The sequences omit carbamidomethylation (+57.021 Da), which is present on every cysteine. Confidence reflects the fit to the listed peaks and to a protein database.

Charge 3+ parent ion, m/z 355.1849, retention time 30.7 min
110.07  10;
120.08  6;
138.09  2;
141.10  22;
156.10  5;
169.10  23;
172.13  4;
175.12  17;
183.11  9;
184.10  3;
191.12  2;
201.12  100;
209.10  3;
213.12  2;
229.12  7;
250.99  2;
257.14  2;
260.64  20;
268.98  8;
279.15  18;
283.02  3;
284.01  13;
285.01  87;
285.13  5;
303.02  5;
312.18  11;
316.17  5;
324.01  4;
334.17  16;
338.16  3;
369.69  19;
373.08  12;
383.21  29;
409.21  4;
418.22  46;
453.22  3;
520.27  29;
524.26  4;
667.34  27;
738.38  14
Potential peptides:
1. DLPAFHAHR - 99%
Theoretical neutral mass: 1062.5359 Da
Error: -2.9 ppm
Explained intensity: 72%
Bonds covered: 7 of 8
Taxon: Homo sapiens
Peaks accounted for: a2 = 201.12, y7++ = 418.22, y4 = 520.27, y3 = 383.21, y5 = 667.34, int(PA) = 169.10, int(PA-CO) = 141.10, y4++ = 260.64, y6++ = 369.69, y7+++ = 279.15, y1 = 175.12, y5++ = 334.17, y6 = 738.38, y2 = 312.18, immonium H = 110.07, b2 = 229.12, immonium F = 120.08, int(PAF) = 316.17, int(FH) = 285.13, int(PAFHA) = 524.26, int(HA) = 209.10, int(PAFH) = 453.22, int(FH-CO) = 257.14

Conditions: The origin of the sample is Homo sapiens. The fragments were produced by HCD.